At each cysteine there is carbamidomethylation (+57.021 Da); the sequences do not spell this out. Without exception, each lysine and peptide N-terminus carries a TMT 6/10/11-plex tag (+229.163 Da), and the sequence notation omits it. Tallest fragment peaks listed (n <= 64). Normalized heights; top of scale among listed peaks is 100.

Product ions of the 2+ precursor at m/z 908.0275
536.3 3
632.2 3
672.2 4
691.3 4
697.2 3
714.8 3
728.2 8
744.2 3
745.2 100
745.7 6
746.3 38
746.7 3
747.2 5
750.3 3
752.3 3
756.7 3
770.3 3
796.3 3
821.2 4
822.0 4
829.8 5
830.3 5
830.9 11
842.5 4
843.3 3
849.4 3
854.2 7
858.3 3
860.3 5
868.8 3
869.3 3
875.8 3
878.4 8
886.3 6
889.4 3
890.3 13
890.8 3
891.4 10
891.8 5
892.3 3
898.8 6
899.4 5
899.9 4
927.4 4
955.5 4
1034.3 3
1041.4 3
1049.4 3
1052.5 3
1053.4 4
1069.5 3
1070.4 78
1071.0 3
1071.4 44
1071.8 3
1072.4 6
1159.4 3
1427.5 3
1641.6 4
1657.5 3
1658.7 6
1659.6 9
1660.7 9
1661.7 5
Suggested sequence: GTKPIDLGNGQTR (high)
Elemental formula: C72[13C]8H137N21[15N]2O24
Monoisotopic mass: 1814.0416 Da
Mass error: -0.6 ppm
Explained intensity: 37%
Bonds covered: 5 of 12
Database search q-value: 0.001
Order not fixed by the main ion series: G1-K3, G8-R13
Fragment annotation: {"y(6)": 632.2, "y(7)": 745.2, "b(4)": 842.5, "y(8)": 860.3, "a(5)": 927.4, "y(10)": 1070.4}

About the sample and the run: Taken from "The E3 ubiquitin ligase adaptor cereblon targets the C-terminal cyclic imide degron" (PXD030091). Organisms in this study: Homo sapiens and Bos taurus. Sample details: strain: MM.1S; material: cells. Digest: trypsin. The instrument in this experiment was Orbitrap Fusion Lumos; ions were fragmented by CID. Fragments were measured at unit resolution, so match them within 0.5 m/z.